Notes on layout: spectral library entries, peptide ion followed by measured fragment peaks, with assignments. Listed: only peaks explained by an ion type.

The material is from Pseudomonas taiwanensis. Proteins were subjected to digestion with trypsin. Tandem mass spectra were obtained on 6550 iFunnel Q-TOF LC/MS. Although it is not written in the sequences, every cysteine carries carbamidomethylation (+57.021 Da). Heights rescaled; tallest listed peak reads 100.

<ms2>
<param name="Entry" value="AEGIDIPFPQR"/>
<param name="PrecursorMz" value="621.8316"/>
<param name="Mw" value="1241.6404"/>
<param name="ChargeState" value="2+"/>
<mass_to_charge>70.064 86.096 173.092 175.118 258.110 343.198 371.191 400.231 486.218 571.306 599.307 613.306 644.352 757.434 872.466 1042.570</mass_to_charge>
<relInt>18 55 16 14 31 30 14 14 20 10 18 17 100 12 29 13</relInt>
<label>"P immonium" "L/I immonium" "a2" "y1" "b3" "a4" "b4" "y3" "b5" "a6" "b6" "precursor-NH3(2+)" "y5" "y6" "y7" "y9"</label>
</ms2>
Conf.: 90%

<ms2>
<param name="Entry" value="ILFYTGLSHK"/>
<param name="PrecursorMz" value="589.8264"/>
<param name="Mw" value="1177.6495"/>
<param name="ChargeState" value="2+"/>
<mass_to_charge>74.061 86.096 110.071 120.080 136.075 147.112 199.180 227.175 284.171 371.203 374.243 395.201 476.748 533.289 541.313 580.828 642.357 805.418 934.478 952.489</mass_to_charge>
<relInt>4 100 6 6 4 5 56 58 5 15 9 4 15 15 12 4 20 17 3 27</relInt>
<label>"T immonium" "L/I immonium" "H immonium" "F immonium" "Y immonium" "y1" "a2" "b2" "y2" "y3" "b3" "internal-GLSH" "y8(2+)" "y9(2+)" "y5" "precursor-H2O(2+)" "y6" "y7" "y8-H2O" "y8"</label>
</ms2>
Conf.: 99%

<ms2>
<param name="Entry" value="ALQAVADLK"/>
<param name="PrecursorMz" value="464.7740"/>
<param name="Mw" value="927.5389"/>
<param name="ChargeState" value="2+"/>
<mass_to_charge>86.096 88.040 101.070 130.086 147.112 157.134 185.128 242.150 260.197 285.190 313.186 363.711 367.194 372.714 375.218 384.224 446.258 545.327 616.362 727.400 744.421</mass_to_charge>
<relInt>61 4 88 6 26 100 47 27 24 7 19 30 11 18 6 6 28 39 67 18 71</relInt>
<label>"L/I immonium" "D immonium" "Q immonium" "y1-NH3" "y1" "a2" "b2" "internal-LQ" "y2" "a3" "b3" "y7-H2O(2+)" "b4-NH3" "y7(2+)" "y3" "b4" "y4" "y5" "y6" "y7-NH3" "y7"</label>
</ms2>
Conf.: 99%